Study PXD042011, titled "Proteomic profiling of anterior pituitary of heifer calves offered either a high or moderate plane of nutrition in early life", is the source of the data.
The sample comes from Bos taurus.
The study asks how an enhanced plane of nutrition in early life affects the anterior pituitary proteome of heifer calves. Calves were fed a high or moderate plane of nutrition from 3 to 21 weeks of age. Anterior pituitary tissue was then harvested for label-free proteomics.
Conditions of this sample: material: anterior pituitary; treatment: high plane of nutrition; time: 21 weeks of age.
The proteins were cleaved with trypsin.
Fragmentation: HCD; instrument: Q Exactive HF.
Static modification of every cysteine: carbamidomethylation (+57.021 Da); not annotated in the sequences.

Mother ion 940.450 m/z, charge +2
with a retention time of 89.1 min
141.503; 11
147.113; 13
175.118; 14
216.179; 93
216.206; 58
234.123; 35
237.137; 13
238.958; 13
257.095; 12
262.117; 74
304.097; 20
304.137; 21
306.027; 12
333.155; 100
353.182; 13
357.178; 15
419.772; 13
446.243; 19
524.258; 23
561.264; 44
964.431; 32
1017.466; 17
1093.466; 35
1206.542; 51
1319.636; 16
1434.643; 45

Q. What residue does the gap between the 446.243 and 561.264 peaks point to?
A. The residue matching the gap of 115.021 is aspartate (D), residue mass 115.027.

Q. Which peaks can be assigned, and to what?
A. 175.118 -> y1 +R, 524.258 -> y3 +YW, 964.431 -> y7, 1093.466 -> y8 +E, 1206.542 -> y9 +I, 1319.636 -> y10 +I, 1434.643 -> y11 +D, 262.117 -> b2 +NF, 333.155 -> b3 +A, 446.243 -> b4 +I, 561.264 -> b5 +D, 234.123 -> a2

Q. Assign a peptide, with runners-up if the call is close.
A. NFAIDIIESTHDYWR (prob. 99%)